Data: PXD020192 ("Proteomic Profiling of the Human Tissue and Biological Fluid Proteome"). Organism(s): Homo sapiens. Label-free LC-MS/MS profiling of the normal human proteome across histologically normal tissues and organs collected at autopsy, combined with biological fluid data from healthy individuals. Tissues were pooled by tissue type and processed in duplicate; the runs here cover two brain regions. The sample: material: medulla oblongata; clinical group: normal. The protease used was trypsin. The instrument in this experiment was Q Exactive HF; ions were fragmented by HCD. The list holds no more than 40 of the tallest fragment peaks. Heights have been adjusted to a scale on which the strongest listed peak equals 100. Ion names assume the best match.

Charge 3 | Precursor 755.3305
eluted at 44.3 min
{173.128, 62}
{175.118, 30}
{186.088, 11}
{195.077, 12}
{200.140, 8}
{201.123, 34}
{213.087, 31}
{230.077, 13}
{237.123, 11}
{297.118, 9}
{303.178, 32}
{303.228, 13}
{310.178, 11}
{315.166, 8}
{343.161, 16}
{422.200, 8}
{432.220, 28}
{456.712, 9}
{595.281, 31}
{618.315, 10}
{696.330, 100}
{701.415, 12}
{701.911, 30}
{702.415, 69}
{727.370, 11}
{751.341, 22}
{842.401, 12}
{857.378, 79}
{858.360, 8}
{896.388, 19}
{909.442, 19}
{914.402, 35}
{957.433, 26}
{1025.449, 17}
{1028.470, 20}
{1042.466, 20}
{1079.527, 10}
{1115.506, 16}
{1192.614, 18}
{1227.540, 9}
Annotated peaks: 175.118 [y1], 303.178 [y2], 432.220 [y3], 595.281 [y4], 696.330 [y5], 914.402 [y6], 1042.466 [y7], 1227.540 [y9], 201.123 [b2], 315.166 [b3], 896.388 [y6-18], 173.128 [a2], 186.088 [int GQ], 230.077 [int ND], 343.161 [int NDL]
Best candidate: TVNDLEDSYGQQW(diox)TYEQR
ID confidence: good
Monoisotopic mass: 2262.9665 Da | Precursor mass error: +1.4 ppm | Intensity explained: 48% | Cleavages seen: 10 of 17 | Protein match: Sodium/potassium-transporting ATPase subunit alpha-3 (ATP1A3, P13637) | Protein positions: 884-901 | Organism: Homo sapiens | Observed mass: 2262.970 Da | Order not fixed by the main ion series: T1-V2, D4-Y9, G10-Q11